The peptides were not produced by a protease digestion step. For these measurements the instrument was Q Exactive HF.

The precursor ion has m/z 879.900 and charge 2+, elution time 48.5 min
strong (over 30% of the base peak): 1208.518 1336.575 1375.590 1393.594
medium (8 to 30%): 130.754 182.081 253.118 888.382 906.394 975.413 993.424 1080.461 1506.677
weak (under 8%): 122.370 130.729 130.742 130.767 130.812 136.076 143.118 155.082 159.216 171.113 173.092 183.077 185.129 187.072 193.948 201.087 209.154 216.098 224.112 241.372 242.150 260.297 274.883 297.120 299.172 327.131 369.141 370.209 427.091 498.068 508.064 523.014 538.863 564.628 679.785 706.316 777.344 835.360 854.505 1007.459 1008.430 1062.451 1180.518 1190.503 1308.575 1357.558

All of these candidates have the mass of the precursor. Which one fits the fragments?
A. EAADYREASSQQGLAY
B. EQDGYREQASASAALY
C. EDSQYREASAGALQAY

A
How many b and y ions match? 12 for A, 2 for B and 3 for C.

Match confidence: confident
Annotated peaks: 182.081 y1 +Y, 253.118 y2 +A, 201.087 b2 +EA, 706.316 b6, 835.360 b7 +E, 906.394 b8 +A, 993.424 b9 +S, 1080.461 b10 +S, 1208.518 b11 +Q, 1336.575 b12 +Q, 1393.594 b13 +G, 1506.677 b14 +L, 183.077 b2-H2O, 369.141 b4-H2O, 888.382 b8-H2O, 975.413 b9-H2O, 1062.451 b10-H2O, 1190.503 b11-H2O, 1375.590 b13-H2O, 173.092 a2, 1180.518 a11, 1308.575 a12, 143.118 int GL-CO, 171.113 int GL, 185.129 int LA, 187.072 int AD, 216.098 int SQ, 242.150 int GLA, 299.172 int QGL, 370.209 int QGLA, 136.076 immonium Y